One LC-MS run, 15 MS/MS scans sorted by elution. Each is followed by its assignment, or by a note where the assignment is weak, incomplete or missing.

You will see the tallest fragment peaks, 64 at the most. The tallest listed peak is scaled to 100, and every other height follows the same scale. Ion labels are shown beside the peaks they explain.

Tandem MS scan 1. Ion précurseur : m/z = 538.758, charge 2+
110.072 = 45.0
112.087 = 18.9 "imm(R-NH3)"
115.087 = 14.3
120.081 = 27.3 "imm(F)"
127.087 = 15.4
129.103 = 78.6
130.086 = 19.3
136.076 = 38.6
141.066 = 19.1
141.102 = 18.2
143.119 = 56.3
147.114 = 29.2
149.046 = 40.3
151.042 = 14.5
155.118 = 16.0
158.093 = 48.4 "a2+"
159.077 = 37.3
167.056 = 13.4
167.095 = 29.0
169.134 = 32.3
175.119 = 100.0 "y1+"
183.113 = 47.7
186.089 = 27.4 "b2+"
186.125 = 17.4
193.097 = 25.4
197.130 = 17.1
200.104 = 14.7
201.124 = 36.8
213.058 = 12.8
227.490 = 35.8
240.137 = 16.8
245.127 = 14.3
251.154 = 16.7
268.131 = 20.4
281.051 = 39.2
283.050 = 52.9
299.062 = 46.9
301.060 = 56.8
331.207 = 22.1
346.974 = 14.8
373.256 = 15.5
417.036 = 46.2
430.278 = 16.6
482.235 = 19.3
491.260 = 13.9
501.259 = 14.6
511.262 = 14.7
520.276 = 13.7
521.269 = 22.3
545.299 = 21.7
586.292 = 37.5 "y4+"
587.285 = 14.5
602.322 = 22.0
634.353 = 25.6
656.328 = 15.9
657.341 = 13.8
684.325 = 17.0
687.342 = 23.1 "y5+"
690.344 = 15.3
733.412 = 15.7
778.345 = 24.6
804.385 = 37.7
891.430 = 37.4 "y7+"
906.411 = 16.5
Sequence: NAGFTPQE(cam)R
Match confidence: fair, 65%
Precursor neutral mass: 1075.501 Da

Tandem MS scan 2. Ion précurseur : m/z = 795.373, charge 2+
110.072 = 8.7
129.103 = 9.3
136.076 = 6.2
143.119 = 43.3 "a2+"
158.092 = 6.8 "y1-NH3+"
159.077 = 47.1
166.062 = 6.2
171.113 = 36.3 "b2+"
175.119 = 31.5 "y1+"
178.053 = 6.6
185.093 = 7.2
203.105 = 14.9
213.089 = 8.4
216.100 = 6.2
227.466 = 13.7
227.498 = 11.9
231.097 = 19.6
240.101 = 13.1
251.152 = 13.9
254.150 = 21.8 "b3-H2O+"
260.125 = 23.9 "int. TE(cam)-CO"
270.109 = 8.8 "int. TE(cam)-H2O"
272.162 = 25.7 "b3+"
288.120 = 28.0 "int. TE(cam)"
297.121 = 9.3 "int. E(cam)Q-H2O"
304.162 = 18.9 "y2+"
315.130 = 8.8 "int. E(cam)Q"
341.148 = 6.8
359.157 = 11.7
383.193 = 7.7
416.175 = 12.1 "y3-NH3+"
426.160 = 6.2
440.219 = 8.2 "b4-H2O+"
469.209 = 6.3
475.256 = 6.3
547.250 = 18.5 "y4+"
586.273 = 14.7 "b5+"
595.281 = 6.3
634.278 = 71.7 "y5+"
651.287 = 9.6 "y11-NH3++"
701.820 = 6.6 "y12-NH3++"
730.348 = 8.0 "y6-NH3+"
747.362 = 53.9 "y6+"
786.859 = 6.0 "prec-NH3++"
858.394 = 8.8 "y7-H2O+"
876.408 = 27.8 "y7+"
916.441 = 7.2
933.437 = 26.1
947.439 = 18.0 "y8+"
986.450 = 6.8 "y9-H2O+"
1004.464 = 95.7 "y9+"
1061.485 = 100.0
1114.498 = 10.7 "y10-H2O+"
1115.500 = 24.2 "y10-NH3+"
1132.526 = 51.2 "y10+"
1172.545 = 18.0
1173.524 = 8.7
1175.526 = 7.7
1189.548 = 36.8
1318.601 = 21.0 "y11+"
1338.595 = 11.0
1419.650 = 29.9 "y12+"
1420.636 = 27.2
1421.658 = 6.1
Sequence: AVTE(cam)QGAELSNEER
Match confidence: fair, 75%
Precursor neutral mass: 1588.731 Da

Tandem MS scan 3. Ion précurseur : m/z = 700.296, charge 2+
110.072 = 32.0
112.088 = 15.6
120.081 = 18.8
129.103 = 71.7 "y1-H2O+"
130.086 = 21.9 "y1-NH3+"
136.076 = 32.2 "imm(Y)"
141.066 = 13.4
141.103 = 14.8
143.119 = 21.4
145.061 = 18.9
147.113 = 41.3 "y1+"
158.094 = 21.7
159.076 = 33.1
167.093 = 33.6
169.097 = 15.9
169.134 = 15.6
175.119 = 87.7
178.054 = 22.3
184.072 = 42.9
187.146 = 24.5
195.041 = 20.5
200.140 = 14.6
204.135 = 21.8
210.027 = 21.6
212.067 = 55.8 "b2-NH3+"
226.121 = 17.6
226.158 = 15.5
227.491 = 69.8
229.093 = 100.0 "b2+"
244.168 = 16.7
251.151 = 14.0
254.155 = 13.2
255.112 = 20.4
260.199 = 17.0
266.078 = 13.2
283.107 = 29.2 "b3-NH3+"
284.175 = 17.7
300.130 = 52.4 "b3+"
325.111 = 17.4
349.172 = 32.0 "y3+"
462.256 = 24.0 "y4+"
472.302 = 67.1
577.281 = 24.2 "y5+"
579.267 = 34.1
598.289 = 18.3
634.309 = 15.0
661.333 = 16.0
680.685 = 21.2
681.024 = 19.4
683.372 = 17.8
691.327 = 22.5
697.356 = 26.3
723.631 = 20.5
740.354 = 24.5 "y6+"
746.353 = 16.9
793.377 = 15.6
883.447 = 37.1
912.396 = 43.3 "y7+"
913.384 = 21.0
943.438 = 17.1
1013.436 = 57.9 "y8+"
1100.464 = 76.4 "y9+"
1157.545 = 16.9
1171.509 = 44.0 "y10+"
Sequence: NNASTD(cam)YDLSDK
Match confidence: tentative, 40%
Precursor neutral mass: 1398.577 Da

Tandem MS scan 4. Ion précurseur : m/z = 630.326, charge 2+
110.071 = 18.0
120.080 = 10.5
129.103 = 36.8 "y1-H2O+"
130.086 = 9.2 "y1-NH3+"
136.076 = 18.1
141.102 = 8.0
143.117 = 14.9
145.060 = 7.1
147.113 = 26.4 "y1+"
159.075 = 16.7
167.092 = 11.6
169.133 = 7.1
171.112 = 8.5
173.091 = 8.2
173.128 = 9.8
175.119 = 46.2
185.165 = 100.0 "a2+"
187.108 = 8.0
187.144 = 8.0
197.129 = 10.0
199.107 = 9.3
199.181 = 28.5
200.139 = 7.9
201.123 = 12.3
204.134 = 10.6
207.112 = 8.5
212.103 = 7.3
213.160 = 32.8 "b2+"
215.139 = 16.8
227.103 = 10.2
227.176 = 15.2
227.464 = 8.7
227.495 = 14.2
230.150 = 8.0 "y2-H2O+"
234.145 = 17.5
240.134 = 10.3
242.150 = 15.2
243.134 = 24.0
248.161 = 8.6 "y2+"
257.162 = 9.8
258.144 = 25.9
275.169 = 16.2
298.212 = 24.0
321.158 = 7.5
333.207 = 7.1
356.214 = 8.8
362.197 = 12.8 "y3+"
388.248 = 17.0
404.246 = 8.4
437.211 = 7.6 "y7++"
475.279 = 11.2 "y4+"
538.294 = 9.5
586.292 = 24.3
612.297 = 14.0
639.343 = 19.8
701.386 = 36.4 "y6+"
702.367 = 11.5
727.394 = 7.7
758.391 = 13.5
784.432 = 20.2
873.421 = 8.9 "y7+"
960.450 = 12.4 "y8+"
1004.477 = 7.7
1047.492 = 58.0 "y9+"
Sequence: LVSSD(cam)PEINTK
Match confidence: fair, 65%
Alternatives: LVSSDPE(cam)INTK [speculative, 10%]
Precursor neutral mass: 1258.637 Da

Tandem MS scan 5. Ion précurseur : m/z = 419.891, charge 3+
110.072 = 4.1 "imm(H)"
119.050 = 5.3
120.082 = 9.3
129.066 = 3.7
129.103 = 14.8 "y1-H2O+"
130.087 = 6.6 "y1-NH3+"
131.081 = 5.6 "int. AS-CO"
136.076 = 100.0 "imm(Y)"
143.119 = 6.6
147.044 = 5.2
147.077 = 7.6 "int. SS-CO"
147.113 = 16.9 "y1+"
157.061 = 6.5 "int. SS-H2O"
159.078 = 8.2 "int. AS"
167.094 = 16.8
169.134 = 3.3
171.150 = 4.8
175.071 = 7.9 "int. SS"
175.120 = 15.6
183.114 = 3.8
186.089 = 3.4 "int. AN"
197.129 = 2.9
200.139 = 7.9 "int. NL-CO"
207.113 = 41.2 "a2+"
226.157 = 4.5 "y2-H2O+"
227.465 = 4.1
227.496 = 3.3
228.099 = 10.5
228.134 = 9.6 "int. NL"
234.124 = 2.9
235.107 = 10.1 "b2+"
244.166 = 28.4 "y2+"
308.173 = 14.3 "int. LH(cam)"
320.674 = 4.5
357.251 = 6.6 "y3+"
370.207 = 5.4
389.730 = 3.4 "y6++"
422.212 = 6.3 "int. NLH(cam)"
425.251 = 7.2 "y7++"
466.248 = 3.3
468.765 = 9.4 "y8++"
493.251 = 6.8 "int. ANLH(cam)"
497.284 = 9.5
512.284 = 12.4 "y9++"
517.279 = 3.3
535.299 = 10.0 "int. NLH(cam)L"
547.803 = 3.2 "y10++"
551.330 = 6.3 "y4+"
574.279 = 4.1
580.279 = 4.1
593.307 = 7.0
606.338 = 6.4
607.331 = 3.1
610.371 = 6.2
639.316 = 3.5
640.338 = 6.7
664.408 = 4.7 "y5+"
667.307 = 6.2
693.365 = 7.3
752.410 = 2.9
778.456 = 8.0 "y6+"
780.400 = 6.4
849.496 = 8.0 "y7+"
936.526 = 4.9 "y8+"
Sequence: YASSANLH(cam)LPK
Match confidence: good, 90%
Matched intensity: 68%; Precursor neutral mass: 1256.651 Da

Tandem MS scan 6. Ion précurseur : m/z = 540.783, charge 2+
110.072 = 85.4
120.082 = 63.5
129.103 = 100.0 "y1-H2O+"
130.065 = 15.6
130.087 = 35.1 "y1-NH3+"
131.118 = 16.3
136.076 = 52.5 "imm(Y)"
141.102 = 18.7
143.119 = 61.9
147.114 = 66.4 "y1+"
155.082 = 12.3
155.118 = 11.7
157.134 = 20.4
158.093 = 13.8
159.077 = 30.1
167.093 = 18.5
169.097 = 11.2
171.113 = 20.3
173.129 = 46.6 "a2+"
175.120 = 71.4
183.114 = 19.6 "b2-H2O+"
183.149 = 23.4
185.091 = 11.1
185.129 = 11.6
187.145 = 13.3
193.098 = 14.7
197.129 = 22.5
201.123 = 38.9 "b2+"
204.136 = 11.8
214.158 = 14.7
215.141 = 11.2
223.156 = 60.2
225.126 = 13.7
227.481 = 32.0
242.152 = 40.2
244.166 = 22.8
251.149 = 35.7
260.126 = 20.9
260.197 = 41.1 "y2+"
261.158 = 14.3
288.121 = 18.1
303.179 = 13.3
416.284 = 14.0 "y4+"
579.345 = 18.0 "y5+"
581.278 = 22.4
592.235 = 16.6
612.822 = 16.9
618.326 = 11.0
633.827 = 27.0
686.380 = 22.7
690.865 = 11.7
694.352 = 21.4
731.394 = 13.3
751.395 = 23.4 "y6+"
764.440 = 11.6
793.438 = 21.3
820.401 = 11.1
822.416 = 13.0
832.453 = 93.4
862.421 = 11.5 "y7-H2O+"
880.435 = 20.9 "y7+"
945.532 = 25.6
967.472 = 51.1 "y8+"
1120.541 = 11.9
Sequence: LSED(cam)YGVLK
Match confidence: fair, 75%
Precursor neutral mass: 1079.551 Da

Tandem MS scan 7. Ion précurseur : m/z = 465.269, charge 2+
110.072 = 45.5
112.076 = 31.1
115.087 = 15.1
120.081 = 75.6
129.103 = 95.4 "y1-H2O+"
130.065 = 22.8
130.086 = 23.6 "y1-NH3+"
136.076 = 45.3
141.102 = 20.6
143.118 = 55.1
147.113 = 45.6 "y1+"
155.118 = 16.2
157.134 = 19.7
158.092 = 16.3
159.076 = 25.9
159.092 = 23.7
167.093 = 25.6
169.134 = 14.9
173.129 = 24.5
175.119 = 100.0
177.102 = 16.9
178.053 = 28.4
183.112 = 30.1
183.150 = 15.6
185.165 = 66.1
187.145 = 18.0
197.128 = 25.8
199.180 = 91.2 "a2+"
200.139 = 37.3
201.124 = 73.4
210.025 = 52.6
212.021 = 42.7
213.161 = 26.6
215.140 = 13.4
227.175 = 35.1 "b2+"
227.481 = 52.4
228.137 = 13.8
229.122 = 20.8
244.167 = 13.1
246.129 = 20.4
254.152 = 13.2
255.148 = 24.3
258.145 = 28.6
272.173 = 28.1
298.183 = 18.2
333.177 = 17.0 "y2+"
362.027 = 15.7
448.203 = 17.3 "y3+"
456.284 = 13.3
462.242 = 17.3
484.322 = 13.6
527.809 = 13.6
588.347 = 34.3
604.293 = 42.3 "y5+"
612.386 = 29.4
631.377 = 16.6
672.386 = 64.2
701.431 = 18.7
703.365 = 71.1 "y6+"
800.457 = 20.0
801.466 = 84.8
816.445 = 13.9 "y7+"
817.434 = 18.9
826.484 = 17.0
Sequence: LLVGVDE(cam)K
Match confidence: tentative, 40%
Alternatives: LLVGVD(cam)EK [speculative, 30%]
Precursor neutral mass: 928.523 Da

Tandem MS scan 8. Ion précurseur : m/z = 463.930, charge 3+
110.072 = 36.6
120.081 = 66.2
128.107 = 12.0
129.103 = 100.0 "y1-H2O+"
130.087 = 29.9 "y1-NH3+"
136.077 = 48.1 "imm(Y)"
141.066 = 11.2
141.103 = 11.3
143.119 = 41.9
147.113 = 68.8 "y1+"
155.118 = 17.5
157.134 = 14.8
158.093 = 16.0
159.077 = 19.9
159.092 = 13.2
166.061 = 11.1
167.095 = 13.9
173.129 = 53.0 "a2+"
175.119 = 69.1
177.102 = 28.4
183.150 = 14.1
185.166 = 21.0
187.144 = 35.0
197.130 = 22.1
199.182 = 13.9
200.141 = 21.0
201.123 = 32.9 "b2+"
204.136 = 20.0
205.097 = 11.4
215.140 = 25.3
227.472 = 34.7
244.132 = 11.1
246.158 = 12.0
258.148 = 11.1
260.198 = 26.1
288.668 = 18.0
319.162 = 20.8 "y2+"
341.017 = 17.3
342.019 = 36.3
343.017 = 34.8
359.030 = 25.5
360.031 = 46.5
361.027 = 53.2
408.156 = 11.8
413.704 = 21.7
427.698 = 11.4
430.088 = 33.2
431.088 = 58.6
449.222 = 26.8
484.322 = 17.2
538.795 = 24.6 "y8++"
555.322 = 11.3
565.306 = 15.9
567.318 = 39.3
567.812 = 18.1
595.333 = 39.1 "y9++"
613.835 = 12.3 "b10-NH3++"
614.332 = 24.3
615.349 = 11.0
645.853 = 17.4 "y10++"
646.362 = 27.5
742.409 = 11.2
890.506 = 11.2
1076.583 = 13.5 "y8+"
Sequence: VTLEYRPVID(cam)K
Match confidence: tentative, 55%
Alternatives: VTLE(cam)YRPVIDK [speculative, 20%]
Precursor neutral mass: 1388.768 Da

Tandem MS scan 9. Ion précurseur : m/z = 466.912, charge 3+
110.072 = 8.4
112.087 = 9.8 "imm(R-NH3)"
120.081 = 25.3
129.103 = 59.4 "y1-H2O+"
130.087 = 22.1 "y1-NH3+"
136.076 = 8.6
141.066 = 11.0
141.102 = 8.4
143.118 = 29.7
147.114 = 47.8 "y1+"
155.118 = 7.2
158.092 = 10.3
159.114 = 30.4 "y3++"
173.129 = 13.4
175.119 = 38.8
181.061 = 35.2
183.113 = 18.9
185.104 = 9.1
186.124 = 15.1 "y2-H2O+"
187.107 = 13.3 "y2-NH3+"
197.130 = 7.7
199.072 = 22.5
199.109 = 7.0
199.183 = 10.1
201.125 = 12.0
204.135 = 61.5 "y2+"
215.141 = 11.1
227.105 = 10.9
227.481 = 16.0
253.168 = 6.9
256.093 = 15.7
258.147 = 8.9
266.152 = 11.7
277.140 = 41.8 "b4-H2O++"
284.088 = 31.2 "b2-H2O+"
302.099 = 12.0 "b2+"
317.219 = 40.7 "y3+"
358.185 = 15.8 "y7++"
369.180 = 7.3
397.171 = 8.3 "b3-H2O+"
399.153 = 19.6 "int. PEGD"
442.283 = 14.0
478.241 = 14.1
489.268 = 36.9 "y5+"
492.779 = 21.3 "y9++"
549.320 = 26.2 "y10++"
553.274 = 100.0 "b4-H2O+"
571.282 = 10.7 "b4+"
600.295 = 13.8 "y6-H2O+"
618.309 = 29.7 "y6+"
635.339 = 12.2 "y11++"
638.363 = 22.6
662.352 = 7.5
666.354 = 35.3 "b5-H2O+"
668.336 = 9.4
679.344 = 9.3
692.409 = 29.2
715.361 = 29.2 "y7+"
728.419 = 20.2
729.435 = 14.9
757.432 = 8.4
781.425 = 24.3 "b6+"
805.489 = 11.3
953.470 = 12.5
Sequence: ED(cam)LRLPEGDLGK
Match confidence: tentative, 55%
Alternatives: (cam)-EDLRLPEGDLGK [speculative, 15%]; E(cam)DLRLPEGDLGK [speculative, 5%]
Precursor neutral mass: 1397.714 Da

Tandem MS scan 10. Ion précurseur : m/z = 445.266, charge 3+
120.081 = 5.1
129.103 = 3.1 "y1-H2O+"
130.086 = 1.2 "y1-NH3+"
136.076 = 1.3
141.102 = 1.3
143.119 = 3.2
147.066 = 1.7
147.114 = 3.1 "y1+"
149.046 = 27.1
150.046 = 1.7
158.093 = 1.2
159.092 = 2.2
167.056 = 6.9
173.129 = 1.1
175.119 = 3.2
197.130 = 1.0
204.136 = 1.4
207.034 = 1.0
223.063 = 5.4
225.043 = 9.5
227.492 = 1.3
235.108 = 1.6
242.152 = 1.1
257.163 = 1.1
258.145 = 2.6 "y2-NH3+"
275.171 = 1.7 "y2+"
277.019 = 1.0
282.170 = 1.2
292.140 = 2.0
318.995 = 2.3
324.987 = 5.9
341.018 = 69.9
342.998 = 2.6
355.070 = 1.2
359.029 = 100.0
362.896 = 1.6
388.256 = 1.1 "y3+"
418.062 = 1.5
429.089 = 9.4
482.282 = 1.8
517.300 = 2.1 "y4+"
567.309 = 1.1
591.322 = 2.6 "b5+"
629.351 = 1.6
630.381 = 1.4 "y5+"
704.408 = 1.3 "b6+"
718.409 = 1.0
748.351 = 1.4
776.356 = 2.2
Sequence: LPH(cam)SVLLEIQK
Match confidence: speculative, 20%
Alternatives: (cam)-LPHSVLLEIQK [speculative, 15%]
Precursor neutral mass: 1332.776 Da

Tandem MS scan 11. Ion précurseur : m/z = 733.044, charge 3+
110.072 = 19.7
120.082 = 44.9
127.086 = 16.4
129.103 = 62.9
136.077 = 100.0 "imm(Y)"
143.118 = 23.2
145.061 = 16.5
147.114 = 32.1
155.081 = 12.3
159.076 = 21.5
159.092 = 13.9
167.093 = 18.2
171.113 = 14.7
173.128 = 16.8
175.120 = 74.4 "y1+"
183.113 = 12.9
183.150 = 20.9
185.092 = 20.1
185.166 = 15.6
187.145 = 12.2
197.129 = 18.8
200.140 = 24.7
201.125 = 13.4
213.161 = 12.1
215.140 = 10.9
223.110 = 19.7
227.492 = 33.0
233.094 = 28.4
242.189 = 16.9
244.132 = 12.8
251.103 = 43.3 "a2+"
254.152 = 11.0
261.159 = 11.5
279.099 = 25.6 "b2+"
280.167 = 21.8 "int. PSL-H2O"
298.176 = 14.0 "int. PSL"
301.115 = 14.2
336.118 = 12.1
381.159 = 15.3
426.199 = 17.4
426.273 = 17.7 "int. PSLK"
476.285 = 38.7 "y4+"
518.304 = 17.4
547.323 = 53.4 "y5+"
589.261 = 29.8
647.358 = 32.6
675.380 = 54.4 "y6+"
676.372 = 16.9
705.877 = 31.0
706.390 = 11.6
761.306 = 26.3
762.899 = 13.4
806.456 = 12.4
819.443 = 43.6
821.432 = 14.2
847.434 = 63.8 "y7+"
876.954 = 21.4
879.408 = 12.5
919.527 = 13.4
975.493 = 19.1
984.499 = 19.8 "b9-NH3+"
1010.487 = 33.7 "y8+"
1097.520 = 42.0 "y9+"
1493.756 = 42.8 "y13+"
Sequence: YDPSLKPLSVSYD(cam)QATSLR
Match confidence: good, 90%
Matched intensity: 40%; Precursor neutral mass: 2196.110 Da

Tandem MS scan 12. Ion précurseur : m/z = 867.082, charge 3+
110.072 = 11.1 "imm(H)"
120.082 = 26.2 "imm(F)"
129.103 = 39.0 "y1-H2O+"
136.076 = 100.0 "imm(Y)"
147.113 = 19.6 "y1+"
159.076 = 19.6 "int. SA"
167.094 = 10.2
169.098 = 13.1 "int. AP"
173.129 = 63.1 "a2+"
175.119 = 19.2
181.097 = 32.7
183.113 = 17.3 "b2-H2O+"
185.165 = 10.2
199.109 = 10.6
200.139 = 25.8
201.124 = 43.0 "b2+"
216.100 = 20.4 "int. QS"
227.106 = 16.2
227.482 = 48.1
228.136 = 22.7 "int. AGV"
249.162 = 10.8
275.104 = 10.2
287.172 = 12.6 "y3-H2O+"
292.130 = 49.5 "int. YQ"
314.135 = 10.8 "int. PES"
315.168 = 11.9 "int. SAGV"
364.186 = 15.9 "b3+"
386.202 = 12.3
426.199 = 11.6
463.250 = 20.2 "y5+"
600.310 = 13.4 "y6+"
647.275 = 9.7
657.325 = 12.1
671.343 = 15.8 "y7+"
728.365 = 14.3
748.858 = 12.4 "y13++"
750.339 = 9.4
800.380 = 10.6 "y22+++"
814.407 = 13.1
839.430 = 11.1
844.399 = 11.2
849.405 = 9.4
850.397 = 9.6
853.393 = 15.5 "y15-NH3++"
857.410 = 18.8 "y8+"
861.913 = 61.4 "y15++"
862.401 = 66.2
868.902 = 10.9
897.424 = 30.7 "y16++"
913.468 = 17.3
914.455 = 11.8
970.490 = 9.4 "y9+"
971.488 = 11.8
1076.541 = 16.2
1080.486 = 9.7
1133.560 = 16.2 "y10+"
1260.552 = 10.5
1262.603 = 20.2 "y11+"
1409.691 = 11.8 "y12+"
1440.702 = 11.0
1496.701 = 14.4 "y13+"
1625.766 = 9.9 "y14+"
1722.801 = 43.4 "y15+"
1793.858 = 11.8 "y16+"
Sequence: SLYQSAGVAPESFEYIE(cam)AHGTGTK
Match confidence: tentative, 40%
Alternatives: SLYQSAGVAPESFEYIEAH(cam)GTGTK [speculative, 25%]; SLYQSAGVAPESFE(cam)YIEAHGTGTK [speculative, 5%]
Precursor neutral mass: 2598.224 Da

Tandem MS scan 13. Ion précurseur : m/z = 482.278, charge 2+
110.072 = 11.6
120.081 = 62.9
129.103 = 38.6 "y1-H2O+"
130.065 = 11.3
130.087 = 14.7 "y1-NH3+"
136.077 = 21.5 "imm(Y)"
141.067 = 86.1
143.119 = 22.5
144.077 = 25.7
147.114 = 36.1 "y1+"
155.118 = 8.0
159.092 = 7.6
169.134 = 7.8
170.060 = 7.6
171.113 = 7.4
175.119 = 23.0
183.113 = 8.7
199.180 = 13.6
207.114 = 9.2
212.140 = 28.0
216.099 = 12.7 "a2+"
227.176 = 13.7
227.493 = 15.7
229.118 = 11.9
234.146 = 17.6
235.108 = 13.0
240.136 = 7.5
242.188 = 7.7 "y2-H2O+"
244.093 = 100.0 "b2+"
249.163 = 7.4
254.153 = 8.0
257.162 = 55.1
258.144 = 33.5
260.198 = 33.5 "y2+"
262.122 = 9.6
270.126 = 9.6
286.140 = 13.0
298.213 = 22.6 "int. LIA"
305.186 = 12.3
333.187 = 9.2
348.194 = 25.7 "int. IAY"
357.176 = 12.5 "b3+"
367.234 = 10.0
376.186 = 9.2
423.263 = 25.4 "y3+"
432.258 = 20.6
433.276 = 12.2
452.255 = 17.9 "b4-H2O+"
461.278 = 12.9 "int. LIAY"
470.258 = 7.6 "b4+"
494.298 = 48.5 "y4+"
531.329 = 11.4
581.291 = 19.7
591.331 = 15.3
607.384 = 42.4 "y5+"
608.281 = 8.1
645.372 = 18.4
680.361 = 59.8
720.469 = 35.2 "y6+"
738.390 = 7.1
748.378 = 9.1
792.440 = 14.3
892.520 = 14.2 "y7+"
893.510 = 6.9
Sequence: AD(cam)LIAYLK
Match confidence: fair, 70%
Alternatives: (cam)-ADLIAYLK [speculative, 20%]
Precursor neutral mass: 962.541 Da

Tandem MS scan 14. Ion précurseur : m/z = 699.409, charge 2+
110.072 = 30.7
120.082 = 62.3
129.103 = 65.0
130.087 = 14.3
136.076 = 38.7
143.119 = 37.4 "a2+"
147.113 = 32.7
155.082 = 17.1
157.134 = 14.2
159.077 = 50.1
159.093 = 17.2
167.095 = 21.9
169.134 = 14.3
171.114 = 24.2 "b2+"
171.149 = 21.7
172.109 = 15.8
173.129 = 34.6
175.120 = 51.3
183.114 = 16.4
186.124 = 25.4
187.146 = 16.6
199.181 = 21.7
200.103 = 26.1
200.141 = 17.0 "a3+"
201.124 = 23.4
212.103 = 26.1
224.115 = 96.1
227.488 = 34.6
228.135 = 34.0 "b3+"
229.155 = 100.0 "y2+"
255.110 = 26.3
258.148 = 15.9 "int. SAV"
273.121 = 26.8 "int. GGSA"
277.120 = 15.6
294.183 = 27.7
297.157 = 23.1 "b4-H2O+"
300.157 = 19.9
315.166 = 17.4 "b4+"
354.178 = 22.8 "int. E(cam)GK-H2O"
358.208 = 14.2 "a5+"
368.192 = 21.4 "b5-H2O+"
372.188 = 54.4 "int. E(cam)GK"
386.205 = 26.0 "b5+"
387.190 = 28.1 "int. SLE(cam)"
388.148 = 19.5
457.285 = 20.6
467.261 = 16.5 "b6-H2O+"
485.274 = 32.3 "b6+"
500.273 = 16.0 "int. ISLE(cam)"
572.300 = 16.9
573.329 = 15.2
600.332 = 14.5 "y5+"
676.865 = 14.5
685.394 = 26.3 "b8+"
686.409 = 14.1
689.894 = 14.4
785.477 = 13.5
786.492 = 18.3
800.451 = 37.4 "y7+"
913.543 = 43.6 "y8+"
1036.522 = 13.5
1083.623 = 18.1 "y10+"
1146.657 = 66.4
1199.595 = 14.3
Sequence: LGGSAVISLE(cam)GKPL
Match confidence: fair, 65%
Alternatives: LGGSAVISLEGK(cam)PL [speculative, 5%]
Precursor neutral mass: 1396.803 Da

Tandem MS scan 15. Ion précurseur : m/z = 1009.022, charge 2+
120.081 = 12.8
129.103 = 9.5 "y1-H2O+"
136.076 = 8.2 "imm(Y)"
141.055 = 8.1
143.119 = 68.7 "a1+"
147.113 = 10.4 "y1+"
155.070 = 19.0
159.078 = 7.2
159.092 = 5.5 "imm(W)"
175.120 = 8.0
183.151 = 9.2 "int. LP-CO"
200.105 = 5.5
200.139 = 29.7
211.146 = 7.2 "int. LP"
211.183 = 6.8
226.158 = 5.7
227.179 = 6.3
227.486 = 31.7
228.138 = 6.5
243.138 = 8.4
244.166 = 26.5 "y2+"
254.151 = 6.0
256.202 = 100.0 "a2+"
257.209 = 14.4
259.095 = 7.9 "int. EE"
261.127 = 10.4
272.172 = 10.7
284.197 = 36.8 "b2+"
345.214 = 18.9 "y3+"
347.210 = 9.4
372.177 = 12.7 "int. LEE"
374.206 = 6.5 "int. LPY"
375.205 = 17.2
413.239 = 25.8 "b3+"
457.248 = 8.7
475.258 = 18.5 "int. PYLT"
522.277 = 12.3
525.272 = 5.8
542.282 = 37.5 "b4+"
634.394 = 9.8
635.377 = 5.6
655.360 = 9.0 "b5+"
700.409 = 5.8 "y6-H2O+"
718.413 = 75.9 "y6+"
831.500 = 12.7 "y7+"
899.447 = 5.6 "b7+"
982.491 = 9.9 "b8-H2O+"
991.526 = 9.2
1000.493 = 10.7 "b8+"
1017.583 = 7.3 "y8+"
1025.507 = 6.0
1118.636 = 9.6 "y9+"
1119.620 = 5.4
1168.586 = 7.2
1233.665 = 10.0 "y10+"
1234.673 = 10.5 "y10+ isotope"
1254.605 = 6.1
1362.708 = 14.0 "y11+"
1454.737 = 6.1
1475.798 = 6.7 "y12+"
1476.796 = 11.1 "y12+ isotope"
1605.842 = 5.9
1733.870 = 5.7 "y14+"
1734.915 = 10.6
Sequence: (cam)-LLEELEDTWLPYLTPK
Match confidence: fair, 70%
Precursor neutral mass: 2016.029 Da

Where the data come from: Species: Homo sapiens. The study asks how loss of the VHL E3 ligase drives clear cell renal cell carcinoma, and proposes that VHL binds the m6A demethylase FTO and acts as an adaptor for CK2 phosphorylation of FTO. Two proteomics runs are deposited, likely from interaction or phosphorylation analysis of cultured cells. Digestion enzyme: trypsin. Spectra were recorded on Q Exactive HF using HCD fragmentation.